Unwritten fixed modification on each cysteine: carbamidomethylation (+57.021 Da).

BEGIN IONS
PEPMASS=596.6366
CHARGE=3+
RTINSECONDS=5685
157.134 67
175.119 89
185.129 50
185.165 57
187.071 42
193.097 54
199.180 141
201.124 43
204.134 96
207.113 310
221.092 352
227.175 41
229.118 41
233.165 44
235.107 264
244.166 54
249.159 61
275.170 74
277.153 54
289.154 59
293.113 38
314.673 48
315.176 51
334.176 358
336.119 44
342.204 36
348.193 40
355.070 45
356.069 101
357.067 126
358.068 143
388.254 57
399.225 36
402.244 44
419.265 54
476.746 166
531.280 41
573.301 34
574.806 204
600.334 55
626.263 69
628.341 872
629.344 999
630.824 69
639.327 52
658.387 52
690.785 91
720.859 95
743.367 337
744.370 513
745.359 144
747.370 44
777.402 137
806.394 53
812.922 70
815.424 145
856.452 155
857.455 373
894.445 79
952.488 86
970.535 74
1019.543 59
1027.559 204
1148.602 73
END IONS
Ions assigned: 204.134 (y2), 207.113 (a2), 235.107 (b2), 275.170 (y3), 348.193 (b3), 388.254 (y4), 476.746 (y10^2), 574.806 (y12^2), 600.334 (y6), 639.327 (y13^2), 720.859 (y14^2), 777.402 (y15^2), 812.922 (y16^2), 815.424 (y9), 952.488 (y10), 1148.602 (y12)
Proposed sequence: YALYEPVHGSAPDIAGK
Match probability: 99%
Lower-ranked matches: none found
Mods: none | Calculated mass: 1786.8890 Da | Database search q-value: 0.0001 | Protein match: 3-isopropylmalate dehydrogenase (leuB, O66607) | Location: 273-289 | Measured neutral mass: 1786.888 Da | Order not fixed by the main ion series: P6-V7, G9-A11, P12-D13, G16-K17
Probably co-isolated: YGLIDPEQVR, charge 2, m/z 595.31; its peaks: 175.119 (y1), 221.092 (b2), 334.176 (b3), 402.244 (y3), 628.341 (y5), 743.367 (y6), 856.452 (y7)

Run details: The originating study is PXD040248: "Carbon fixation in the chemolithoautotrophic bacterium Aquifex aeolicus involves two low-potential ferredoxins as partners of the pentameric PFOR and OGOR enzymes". The material is from Aquifex aeolicus. The digest was prepared with trypsin. Instrument and fragmentation method: Q Exactive, HCD.